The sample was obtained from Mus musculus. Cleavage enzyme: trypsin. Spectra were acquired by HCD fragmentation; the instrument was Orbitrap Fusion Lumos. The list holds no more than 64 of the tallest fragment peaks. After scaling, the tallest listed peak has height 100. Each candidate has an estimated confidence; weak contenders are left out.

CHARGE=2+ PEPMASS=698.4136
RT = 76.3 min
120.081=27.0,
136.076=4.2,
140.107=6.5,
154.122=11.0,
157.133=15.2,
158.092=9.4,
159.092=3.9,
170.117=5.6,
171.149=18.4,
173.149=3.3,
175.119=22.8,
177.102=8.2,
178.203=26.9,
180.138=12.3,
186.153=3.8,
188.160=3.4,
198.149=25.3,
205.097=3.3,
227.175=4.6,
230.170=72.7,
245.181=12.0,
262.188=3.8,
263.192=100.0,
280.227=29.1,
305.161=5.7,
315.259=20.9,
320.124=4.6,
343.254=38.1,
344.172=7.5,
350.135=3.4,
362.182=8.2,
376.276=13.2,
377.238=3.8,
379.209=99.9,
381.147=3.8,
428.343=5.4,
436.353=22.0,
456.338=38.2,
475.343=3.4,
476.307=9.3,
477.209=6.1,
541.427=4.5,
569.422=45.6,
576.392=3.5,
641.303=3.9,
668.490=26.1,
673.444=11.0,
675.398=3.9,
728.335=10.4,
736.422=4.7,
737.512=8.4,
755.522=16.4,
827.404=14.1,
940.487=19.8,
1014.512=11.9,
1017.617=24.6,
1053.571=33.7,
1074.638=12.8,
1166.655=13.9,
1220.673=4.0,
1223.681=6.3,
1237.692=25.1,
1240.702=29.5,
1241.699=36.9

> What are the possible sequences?
[+229.1629]-LLLVSFDGFR (99%)

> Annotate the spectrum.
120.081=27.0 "imm F",
136.076=4.2 "?",
140.107=6.5 "?",
154.122=11.0 "?",
157.133=15.2 "?",
158.092=9.4 "y1-17",
159.092=3.9 "?",
170.117=5.6 "?",
171.149=18.4 "?",
173.149=3.3 "?",
175.119=22.8 "y1",
177.102=8.2 "int GF-28",
178.203=26.9 "?",
180.138=12.3 "?",
186.153=3.8 "?",
188.160=3.4 "?",
198.149=25.3 "?",
205.097=3.3 "int GF",
227.175=4.6 "int LL",
230.170=72.7 "cleaved tag",
245.181=12.0 "?",
262.188=3.8 "?",
263.192=100.0 "?",
280.227=29.1 "?",
305.161=5.7 "y2-17",
315.259=20.9 "a1",
320.124=4.6 "int FDG",
343.254=38.1 "b1",
344.172=7.5 "?",
350.135=3.4 "int SFD",
362.182=8.2 "y3-17",
376.276=13.2 "?",
377.238=3.8 "?",
379.209=99.9 "y3",
381.147=3.8 "?",
428.343=5.4 "a2",
436.353=22.0 "?",
456.338=38.2 "b2",
475.343=3.4 "?",
476.307=9.3 "?",
477.209=6.1 "y4-17",
541.427=4.5 "a3",
569.422=45.6 "b3",
576.392=3.5 "?",
641.303=3.9 "y5",
668.490=26.1 "b4",
673.444=11.0 "?",
675.398=3.9 "?",
728.335=10.4 "y6",
736.422=4.7 "?",
737.512=8.4 "b5-18",
755.522=16.4 "b5",
827.404=14.1 "y7",
940.487=19.8 "y8",
1014.512=11.9 "?",
1017.617=24.6 "b7",
1053.571=33.7 "y9",
1074.638=12.8 "b8",
1166.655=13.9 "?",
1220.673=4.0 "?",
1223.681=6.3 "?",
1237.692=25.1 "?",
1240.702=29.5 "?",
1241.699=36.9 "?"

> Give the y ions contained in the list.
y1, y3, y5, y6, y7, y8 and y9.

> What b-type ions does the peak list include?
b1, b2, b3, b4, b5, b7 and b8.